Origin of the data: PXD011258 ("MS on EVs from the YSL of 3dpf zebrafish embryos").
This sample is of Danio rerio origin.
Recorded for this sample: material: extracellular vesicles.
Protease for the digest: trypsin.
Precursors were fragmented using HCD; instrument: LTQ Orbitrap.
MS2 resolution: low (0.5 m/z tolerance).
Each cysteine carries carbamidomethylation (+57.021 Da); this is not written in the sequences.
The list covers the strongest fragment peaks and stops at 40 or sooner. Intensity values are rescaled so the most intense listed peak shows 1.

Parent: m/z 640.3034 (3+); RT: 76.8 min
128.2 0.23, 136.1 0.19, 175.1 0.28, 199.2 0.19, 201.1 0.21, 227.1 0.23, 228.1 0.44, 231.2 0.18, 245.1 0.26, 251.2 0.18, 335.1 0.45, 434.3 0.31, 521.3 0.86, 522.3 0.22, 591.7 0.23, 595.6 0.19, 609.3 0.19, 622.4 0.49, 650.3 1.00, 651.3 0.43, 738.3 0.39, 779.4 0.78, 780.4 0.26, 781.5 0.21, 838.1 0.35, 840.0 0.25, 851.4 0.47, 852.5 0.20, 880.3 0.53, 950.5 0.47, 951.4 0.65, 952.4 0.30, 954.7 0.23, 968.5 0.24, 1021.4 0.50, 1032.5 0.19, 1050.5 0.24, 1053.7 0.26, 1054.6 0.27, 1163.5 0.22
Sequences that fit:
#1 EDLNFHLVATEESVCR (99%)
Modifications: only the fixed ones; Formula: C81H127N23O29S; Calculated mass: 1917.8891 Da; Bond coverage: 11 of 15; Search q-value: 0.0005; From protein: Uncharacterized protein LOC568958 precursor (fc46h12, A0A8M1P182)
Peak annotations: y1+ (175.1) | b2-H2O+ (227.1) | b2+ (245.1) | y2+ (335.1) | y3+ (434.3) | y4+ (521.3) | y4+ iso1 (522.3) | y5+ (650.3) | y5+ iso1 (651.3) | y6+ (779.4) | y6+ iso1 (780.4) | y14++ (838.1) | b7-H2O+ (851.4) | b7-H2O+ iso1 (852.5) | y7+ (880.3) | b8-H2O+ (950.5) | y8+ (951.4) | y8+ iso1 (952.4) | b8+ (968.5) | y9-H2O+ (1032.5) | y9+ (1050.5) | y10+ (1163.5)